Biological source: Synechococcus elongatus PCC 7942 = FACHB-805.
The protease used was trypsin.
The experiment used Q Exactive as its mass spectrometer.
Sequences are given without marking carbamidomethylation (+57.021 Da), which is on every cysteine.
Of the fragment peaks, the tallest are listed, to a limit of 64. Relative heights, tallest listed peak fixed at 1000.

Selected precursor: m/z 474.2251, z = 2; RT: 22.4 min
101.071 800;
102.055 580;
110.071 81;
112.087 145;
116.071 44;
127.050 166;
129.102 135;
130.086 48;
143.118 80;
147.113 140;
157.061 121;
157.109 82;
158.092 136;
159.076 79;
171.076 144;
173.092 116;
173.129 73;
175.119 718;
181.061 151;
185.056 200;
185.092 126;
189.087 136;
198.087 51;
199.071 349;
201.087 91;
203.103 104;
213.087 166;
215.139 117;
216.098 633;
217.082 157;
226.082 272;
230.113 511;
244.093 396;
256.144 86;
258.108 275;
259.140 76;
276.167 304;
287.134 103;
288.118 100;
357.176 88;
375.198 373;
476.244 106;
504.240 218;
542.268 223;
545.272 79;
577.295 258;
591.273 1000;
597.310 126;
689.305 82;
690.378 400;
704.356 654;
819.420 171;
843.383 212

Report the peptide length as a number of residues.
8 amino acid residues.

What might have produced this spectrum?
NELSEAER
Estimated probability: 99%
Competing matches: none

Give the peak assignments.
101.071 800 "unknown";
102.055 580 "imm(E)";
110.071 81 "unknown";
112.087 145 "imm(R-NH3)";
116.071 44 "unknown";
127.050 166 "unknown";
129.102 135 "unknown";
130.086 48 "unknown";
143.118 80 "unknown";
147.113 140 "unknown";
157.061 121 "unknown";
157.109 82 "y1-H2O";
158.092 136 "y1-NH3";
159.076 79 "unknown";
171.076 144 "unknown";
173.092 116 "unknown";
173.129 73 "unknown";
175.119 718 "y1";
181.061 151 "unknown";
185.056 200 "unknown";
185.092 126 "unknown";
189.087 136 "unknown";
198.087 51 "unknown";
199.071 349 "unknown";
201.087 91 "unknown";
203.103 104 "unknown";
213.087 166 "unknown";
215.139 117 "unknown";
216.098 633 "a2";
217.082 157 "unknown";
226.082 272 "b2-H2O";
230.113 511 "unknown";
244.093 396 "b2";
256.144 86 "unknown";
258.108 275 "unknown";
259.140 76 "unknown";
276.167 304 "unknown";
287.134 103 "y2-NH3";
288.118 100 "int SEA";
357.176 88 "b3";
375.198 373 "y3";
476.244 106 "unknown";
504.240 218 "y4";
542.268 223 "unknown";
545.272 79 "unknown";
577.295 258 "unknown";
591.273 1000 "y5";
597.310 126 "unknown";
689.305 82 "unknown";
690.378 400 "unknown";
704.356 654 "y6";
819.420 171 "unknown";
843.383 212 "unknown"

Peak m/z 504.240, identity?
The ion observed at m/z 504.240 is y4. It represents the last 4 residues (EAER), charge 1+.